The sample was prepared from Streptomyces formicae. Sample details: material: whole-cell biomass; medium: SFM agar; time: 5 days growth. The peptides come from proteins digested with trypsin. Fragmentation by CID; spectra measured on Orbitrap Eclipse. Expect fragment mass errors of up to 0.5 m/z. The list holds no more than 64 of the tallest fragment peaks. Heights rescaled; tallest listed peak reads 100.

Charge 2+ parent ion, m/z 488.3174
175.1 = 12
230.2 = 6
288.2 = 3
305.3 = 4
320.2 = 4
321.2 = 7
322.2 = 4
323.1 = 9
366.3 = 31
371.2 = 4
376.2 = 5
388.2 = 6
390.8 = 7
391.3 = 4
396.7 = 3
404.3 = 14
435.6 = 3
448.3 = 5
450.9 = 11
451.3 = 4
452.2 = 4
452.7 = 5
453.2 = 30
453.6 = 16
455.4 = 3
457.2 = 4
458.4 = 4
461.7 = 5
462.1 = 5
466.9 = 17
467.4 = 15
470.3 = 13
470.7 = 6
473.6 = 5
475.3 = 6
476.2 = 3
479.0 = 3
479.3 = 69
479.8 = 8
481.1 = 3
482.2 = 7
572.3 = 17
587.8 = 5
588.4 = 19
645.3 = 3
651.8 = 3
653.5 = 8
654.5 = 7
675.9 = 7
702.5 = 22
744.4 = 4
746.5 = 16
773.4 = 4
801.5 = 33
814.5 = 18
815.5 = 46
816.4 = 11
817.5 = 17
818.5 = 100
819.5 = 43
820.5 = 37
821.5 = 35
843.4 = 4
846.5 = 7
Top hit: [TMTpro]-VALGGVR
ID confidence: 95%
Could also be: none close
Mods: a TMTpro tag on the N-terminus
Error: +0.5 ppm
Share of listed intensity explained: 25%
Bonds covered: 5 of 6
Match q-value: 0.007
Protein match: Lon protease (lon, A0ABY3WGJ4)
Protein positions: 393-399
Organism: Streptomyces formicae
Measured neutral mass: 974.620 Da
Fragment assignments: y1+ (175.1), y4-NH3+ (371.2), a1+ (376.2), y4+ (388.2), b1+ (404.3), b2-H2O+ (457.2), b2+ (475.3), parent-H2O++ (479.3), y6+ (572.3), b3+ (588.4), b5+ (702.5), b6+ (801.5)